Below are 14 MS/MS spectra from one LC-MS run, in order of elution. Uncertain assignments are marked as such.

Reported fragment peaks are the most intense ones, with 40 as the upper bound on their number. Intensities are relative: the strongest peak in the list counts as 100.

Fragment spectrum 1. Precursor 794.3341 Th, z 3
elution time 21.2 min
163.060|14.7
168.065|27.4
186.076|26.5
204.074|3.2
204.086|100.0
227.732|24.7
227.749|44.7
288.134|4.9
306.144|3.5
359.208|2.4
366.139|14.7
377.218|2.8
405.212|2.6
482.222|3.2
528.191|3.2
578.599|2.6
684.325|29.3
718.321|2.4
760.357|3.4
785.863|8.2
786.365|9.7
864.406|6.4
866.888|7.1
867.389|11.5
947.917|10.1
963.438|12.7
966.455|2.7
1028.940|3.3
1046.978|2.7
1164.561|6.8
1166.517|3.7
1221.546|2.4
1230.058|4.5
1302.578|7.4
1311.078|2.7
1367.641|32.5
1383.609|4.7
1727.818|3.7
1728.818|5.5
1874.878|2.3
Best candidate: FGTVPN[+1216.4229]GSTER
Estimated probability: 0.90
Matched intensity: 66%
Assignments:
| m/z | ion |
|---|---|
| 306.144 | b3 |
| 405.212 | b4 |
| 760.357 | b8 |
| 288.134 | b3-H2O |
| 377.218 | a4 |
| 168.065 | HexNAc-2H2O oxonium |
| 186.076 | HexNAc-H2O oxonium |
| 204.086 | HexNAc oxonium |
| 366.139 | HexHexNAc oxonium |
| 528.191 | Hex2HexNAc oxonium |
| 684.325 | Y1++ |
| 785.863 | Y2++ |
| 866.888 | Y3++ |
| 947.917 | Y4++ |
| 1028.940 | Y5++ |
| 1164.561 | Y0 |
| 1367.641 | Y1 |
| 786.365 | Y2++ isotope |
| 867.389 | Y3++ isotope |

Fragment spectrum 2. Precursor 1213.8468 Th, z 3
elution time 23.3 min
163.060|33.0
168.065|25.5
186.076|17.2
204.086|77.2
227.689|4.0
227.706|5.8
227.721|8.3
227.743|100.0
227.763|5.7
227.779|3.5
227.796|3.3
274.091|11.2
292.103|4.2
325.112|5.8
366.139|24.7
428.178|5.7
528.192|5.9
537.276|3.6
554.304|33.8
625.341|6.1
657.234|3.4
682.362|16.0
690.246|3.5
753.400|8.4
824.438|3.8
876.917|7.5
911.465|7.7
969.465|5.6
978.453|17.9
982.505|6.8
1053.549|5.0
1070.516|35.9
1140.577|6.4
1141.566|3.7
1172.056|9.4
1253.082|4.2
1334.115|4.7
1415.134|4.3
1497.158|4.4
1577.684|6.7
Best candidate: ALPGGTDNASAASAAGAPGPQR carrying about 1703 Da of N-glycan of unsettled composition
Estimated probability: 0.90
Assignments:
| m/z | ion |
|---|---|
| 554.304 | y5 |
| 625.341 | y6 |
| 682.362 | y7 |
| 753.400 | y8 |
| 824.438 | y9 |
| 911.465 | y10 |
| 982.505 | y11 |
| 1053.549 | y12 |
| 1140.577 | y13 |
| 876.917 | y20++ |
| 537.276 | y5-NH3 |
| 168.065 | HexNAc-2H2O oxonium |
| 186.076 | HexNAc-H2O oxonium |
| 204.086 | HexNAc oxonium |
| 366.139 | HexHexNAc oxonium |
| 528.192 | Hex2HexNAc oxonium |
| 1070.516 | Y1++ |
| 1172.056 | Y2++ |
| 1253.082 | Y3++ |
| 1334.115 | Y4++ |
| 1415.134 | Y5++ |
| 428.178 | int(PGGTD) |

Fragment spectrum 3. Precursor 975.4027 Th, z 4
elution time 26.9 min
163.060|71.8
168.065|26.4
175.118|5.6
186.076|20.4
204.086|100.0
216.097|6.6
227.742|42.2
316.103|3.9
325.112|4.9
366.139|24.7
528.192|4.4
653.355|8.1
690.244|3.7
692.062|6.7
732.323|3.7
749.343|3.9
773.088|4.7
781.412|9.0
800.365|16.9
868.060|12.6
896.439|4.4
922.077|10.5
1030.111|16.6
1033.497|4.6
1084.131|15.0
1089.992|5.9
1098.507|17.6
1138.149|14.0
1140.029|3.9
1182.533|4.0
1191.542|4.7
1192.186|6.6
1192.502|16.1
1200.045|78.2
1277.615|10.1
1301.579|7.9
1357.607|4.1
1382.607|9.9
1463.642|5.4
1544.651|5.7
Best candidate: SQTNLTNC[+57.0215]PFHDQPHLMR, glycosylated (about 1703 Da of glycan, composition uncertain)
Estimated probability: 0.90
Assignments:
| m/z | ion |
|---|---|
| 175.118 | y1 |
| 653.355 | y5 |
| 781.412 | y6 |
| 896.439 | y7 |
| 1033.497 | y8 |
| 1277.615 | y10 |
| 216.097 | b2 |
| 168.065 | HexNAc-2H2O oxonium |
| 186.076 | HexNAc-H2O oxonium |
| 204.086 | HexNAc oxonium |
| 366.139 | HexHexNAc oxonium |
| 528.192 | Hex2HexNAc oxonium |
| 732.323 | Y4++++ |
| 800.365 | Y1+++ |
| 868.060 | Y2+++ |
| 922.077 | Y3+++ |
| 1030.111 | Y5+++ |
| 1098.507 | Y0++ |
| 1200.045 | Y1++ |
| 1301.579 | Y2++ |
| 1382.607 | Y3++ |
| 1463.642 | Y4++ |
| 1544.651 | Y5++ |

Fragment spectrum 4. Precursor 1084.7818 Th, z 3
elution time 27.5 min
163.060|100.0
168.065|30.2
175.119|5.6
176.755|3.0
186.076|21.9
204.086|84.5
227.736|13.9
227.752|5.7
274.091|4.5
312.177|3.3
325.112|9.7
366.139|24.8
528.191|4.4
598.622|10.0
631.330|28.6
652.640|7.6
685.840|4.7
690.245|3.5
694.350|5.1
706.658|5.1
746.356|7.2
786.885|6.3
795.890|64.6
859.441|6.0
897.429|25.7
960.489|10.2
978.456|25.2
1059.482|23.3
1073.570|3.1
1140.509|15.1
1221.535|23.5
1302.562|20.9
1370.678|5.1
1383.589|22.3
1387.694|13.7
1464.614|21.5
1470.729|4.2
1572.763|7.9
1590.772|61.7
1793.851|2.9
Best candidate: EANLTLDGYVHR with an N-glycan of about 1865 Da, composition not settled
Estimated probability: 0.90
Assignments:
| m/z | ion |
|---|---|
| 175.119 | y1 |
| 312.177 | y2 |
| 631.330 | y5 |
| 746.356 | y6 |
| 859.441 | y7 |
| 960.489 | y8 |
| 1073.570 | y9 |
| 168.065 | HexNAc-2H2O oxonium |
| 186.076 | HexNAc-H2O oxonium |
| 204.086 | HexNAc oxonium |
| 366.139 | HexHexNAc oxonium |
| 528.191 | Hex2HexNAc oxonium |
| 598.622 | Y2+++ |
| 652.640 | Y3+++ |
| 694.350 | Y0++ |
| 706.658 | Y4+++ |
| 795.890 | Y1++ |
| 897.429 | Y2++ |
| 978.456 | Y3++ |
| 1140.509 | Y5++ |
| 1387.694 | Y0 |
| 1590.772 | Y1 |
| 1793.851 | Y2 |

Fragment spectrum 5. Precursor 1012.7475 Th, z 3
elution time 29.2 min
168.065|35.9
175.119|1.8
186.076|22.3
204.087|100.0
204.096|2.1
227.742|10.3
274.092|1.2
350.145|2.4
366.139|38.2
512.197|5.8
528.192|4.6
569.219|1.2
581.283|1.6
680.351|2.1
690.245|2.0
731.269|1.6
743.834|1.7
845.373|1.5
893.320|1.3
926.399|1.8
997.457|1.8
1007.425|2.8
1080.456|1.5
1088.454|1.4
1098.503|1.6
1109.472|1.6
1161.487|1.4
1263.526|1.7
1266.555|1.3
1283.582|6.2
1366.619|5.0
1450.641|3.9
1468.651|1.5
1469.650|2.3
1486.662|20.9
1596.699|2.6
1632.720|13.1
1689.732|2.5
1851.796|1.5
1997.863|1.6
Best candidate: NATGMEVGWYR with an N-glycan of about 1753 Da, composition not settled
Estimated probability: 0.90
Assignments:
| m/z | ion |
|---|---|
| 175.119 | y1 |
| 581.283 | y4 |
| 680.351 | y5 |
| 997.457 | y8 |
| 1098.503 | y9 |
| 1109.472 | b10 |
| 168.065 | HexNAc-2H2O oxonium |
| 186.076 | HexNAc-H2O oxonium |
| 204.087 | HexNAc oxonium |
| 366.139 | HexHexNAc oxonium |
| 512.197 | HexHexNAcFuc oxonium |
| 528.192 | Hex2HexNAc oxonium |
| 743.834 | Y1++ |
| 845.373 | Y2++ |
| 926.399 | Y3++ |
| 1007.425 | Y4++ |
| 1088.454 | Y5++ |
| 1283.582 | Y0 |
| 1486.662 | Y1 |
| 1632.720 | Y1+Fuc |
| 1689.732 | Y2 |
| 1851.796 | Y3 |

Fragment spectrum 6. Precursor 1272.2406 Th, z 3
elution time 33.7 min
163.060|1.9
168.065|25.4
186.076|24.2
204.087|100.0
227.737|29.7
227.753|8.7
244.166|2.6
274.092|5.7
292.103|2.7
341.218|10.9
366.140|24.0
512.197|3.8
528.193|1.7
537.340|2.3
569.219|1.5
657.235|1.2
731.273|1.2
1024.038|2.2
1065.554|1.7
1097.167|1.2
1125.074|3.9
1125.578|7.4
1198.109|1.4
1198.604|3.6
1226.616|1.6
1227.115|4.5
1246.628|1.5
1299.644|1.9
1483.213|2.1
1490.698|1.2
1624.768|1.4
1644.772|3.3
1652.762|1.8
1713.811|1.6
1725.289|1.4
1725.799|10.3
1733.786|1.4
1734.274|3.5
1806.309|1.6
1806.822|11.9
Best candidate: VSVVNSTLAEAHWDPVPPK plus an N-glycan near 1769 Da; its composition is open
Estimated probability: 0.90
Assignments:
| m/z | ion |
|---|---|
| 244.166 | y2 |
| 341.218 | y3 |
| 537.340 | y5 |
| 1246.628 | y11 |
| 1644.772 | y15-NH3 |
| 168.065 | HexNAc-2H2O oxonium |
| 186.076 | HexNAc-H2O oxonium |
| 204.087 | HexNAc oxonium |
| 366.140 | HexHexNAc oxonium |
| 512.197 | HexHexNAcFuc oxonium |
| 528.193 | Hex2HexNAc oxonium |
| 1125.074 | Y1++ |
| 1198.109 | Y1+Fuc++ |
| 1226.616 | Y2++ |
| 1299.644 | Y2+Fuc++ |
| 1125.578 | Y1++ isotope |
| 1198.604 | Y1+Fuc++ isotope |
| 1227.115 | Y2++ isotope |

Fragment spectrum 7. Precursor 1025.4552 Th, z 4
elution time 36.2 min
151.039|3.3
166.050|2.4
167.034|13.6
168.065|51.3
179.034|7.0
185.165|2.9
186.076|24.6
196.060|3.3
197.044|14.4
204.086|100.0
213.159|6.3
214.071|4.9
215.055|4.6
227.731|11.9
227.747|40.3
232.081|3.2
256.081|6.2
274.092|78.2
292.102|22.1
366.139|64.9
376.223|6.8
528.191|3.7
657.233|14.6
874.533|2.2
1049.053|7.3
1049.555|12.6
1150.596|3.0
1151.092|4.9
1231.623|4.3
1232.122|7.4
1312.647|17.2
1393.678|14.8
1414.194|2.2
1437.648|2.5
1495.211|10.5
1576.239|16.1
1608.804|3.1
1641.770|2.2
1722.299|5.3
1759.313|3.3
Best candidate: not identified

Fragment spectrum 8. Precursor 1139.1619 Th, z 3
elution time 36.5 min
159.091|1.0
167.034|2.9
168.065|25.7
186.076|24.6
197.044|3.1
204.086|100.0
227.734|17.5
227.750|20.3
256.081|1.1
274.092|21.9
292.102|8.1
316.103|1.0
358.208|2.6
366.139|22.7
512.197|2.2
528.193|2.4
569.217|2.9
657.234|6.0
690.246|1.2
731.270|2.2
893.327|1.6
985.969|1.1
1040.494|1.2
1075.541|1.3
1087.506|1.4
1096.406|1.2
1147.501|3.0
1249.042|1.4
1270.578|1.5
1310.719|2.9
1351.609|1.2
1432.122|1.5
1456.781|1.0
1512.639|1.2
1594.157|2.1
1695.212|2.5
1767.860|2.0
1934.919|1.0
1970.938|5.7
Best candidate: unidentified

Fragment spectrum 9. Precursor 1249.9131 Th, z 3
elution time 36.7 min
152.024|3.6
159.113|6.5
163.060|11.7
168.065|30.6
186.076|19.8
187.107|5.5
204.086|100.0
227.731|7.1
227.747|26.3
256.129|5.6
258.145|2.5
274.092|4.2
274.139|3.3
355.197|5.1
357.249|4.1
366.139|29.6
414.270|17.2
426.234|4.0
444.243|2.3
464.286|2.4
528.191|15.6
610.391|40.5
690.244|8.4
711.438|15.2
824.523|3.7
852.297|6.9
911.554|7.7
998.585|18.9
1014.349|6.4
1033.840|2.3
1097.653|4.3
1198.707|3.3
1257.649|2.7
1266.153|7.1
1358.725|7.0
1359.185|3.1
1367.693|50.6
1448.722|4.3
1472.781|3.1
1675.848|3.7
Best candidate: SVSVAAGDSATLNC[+57.0215]TVSSLTPVGPIK, glycosylated (about 1216 Da of glycan, composition uncertain)
Estimated probability: 0.90
Assignments:
| m/z | ion |
|---|---|
| 357.249 | y3 |
| 414.270 | y4 |
| 610.391 | y6 |
| 711.438 | y7 |
| 824.523 | y8 |
| 911.554 | y9 |
| 998.585 | y10 |
| 1097.653 | y11 |
| 1198.707 | y12 |
| 1358.725 | y13 |
| 1472.781 | y14 |
| 187.107 | b2 |
| 274.139 | b3 |
| 444.243 | b5 |
| 256.129 | b3-H2O |
| 355.197 | b4-H2O |
| 426.234 | b5-H2O |
| 159.113 | a2 |
| 168.065 | HexNAc-2H2O oxonium |
| 186.076 | HexNAc-H2O oxonium |
| 204.086 | HexNAc oxonium |
| 366.139 | HexHexNAc oxonium |
| 528.191 | Hex2HexNAc oxonium |
| 1033.840 | Y3+++ |
| 1266.153 | Y0++ |
| 1367.693 | Y1++ |
| 258.145 | int(SVA) |
| 464.286 | int(PVGPI) |

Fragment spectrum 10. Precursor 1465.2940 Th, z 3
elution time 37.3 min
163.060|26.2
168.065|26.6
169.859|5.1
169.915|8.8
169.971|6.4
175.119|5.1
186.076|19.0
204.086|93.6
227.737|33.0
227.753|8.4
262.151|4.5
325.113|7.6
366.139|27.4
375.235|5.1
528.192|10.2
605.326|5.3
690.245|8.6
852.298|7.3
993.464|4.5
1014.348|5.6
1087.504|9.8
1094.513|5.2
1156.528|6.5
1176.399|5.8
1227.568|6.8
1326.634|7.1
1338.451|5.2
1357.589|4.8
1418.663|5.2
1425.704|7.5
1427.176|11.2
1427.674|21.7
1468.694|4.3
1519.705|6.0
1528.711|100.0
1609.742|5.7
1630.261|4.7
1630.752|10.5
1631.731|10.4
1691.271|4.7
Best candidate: GIASLTMDTHEAVVGN[+1540.5285]YTC[+57.0215]EVTELSR
Estimated probability: 0.90
Matched intensity: 69%
Assignments:
| m/z | ion |
|---|---|
| 175.119 | y1 |
| 262.151 | y2 |
| 375.235 | y3 |
| 605.326 | y5 |
| 993.464 | y8 |
| 1094.513 | y9 |
| 1156.528 | b11 |
| 1227.568 | b12 |
| 1326.634 | b13 |
| 1425.704 | b14 |
| 1609.742 | y14-NH3 |
| 168.065 | HexNAc-2H2O oxonium |
| 186.076 | HexNAc-H2O oxonium |
| 204.086 | HexNAc oxonium |
| 366.139 | HexHexNAc oxonium |
| 528.192 | Hex2HexNAc oxonium |
| 1427.176 | Y0++ |
| 1528.711 | Y1++ |
| 1630.261 | Y2++ |
| 1427.674 | Y0++ isotope |
| 1630.752 | Y2++ isotope |

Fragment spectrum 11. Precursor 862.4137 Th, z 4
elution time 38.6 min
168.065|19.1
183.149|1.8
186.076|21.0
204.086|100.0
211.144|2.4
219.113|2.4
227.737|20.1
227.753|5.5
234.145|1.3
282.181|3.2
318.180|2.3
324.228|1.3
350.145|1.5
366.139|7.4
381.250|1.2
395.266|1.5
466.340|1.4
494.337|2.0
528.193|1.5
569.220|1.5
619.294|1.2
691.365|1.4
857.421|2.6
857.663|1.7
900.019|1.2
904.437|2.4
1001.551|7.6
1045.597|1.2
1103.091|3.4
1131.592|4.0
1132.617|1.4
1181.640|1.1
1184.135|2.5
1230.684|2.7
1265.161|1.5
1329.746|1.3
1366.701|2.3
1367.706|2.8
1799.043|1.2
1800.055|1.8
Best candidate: no confident match

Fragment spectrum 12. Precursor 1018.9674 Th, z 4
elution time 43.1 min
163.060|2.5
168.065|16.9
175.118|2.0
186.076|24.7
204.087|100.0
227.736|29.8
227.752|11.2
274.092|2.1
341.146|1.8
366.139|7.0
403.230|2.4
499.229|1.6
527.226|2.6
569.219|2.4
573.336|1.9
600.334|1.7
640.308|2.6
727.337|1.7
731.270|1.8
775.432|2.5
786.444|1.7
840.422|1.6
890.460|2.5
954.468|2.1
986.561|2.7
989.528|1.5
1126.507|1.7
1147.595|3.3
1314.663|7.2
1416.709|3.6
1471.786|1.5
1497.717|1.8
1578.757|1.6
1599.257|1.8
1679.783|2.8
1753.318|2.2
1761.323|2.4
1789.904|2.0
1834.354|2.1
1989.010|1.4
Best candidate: unknown

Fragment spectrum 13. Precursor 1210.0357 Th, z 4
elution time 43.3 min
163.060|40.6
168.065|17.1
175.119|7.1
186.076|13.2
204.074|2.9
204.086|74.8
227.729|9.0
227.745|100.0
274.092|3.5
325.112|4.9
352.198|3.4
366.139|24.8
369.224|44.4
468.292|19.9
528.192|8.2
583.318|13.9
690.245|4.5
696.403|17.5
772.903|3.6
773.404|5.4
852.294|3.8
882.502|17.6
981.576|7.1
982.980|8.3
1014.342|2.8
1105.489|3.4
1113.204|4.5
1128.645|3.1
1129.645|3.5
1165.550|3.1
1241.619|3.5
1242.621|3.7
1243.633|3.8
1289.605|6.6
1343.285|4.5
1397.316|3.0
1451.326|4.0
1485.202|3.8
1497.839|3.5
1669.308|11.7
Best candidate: no confident match

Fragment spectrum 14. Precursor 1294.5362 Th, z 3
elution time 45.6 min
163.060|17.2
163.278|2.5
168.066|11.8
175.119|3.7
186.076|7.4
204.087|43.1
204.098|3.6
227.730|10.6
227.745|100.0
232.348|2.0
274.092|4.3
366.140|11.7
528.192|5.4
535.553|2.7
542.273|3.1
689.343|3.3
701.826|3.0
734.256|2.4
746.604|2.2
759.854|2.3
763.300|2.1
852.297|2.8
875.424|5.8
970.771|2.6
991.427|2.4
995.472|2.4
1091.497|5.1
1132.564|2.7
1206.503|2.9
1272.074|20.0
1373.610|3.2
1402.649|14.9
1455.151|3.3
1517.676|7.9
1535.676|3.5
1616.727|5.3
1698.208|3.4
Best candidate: FFN[+1540.5285]DSIVDPVDSEWFGFYR picked at isotope +1
Estimated probability: 0.90
Matched intensity: 48%
Assignments:
| m/z | ion |
|---|---|
| 175.119 | y1 |
| 542.273 | y4 |
| 689.343 | y5 |
| 875.424 | y6 |
| 1091.497 | y8 |
| 1402.649 | y11 |
| 701.826 | y11++ |
| 1517.676 | y12 |
| 1616.727 | y13 |
| 168.066 | HexNAc-2H2O oxonium |
| 186.076 | HexNAc-H2O oxonium |
| 204.087 | HexNAc oxonium |
| 366.140 | HexHexNAc oxonium |
| 528.192 | Hex2HexNAc oxonium |
| 1272.074 | Y1++ |
| 1373.610 | Y2++ |
| 1535.676 | Y4++ |

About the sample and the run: The peptides result from digestion with trypsin. These are HCD spectra.